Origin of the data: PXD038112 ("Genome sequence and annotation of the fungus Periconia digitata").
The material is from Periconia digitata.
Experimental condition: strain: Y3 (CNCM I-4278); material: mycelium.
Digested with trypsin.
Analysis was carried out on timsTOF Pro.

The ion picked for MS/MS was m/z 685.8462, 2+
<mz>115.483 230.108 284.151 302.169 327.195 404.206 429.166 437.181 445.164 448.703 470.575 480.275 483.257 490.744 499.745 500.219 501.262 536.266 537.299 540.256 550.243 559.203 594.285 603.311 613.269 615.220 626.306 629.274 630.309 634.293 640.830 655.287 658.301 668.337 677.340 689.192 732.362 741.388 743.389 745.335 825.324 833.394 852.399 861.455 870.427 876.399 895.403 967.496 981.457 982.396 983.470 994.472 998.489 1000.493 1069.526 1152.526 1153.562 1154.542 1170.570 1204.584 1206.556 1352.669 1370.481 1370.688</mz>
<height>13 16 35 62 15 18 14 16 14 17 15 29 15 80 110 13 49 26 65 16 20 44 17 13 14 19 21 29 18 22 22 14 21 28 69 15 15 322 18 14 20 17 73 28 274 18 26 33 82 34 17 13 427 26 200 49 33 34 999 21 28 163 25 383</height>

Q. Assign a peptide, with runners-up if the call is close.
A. TVTAQEGFGGLYK (99%)

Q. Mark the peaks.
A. 302.169 [b3+], 480.275 [y4+], 483.257 [b5-H2O+], 490.744 [y9-H2O++], 499.745 [y9++], 501.262 [b5+], 537.299 [y5+], 613.269 [b6-NH3+], 630.309 [b6+], 677.340 [precursor-NH3++], 741.388 [y7+], 870.427 [y8+], 981.457 [y9-NH3+], 998.489 [y9+], 1069.526 [y10+], 1170.570 [y11+], 1206.556 [b12-H2O+], 1370.688 [precursor+]

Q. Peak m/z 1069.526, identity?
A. m/z 1069.526 is y10+: the last 10 residues (AQEGFGGLYK), charge 1+.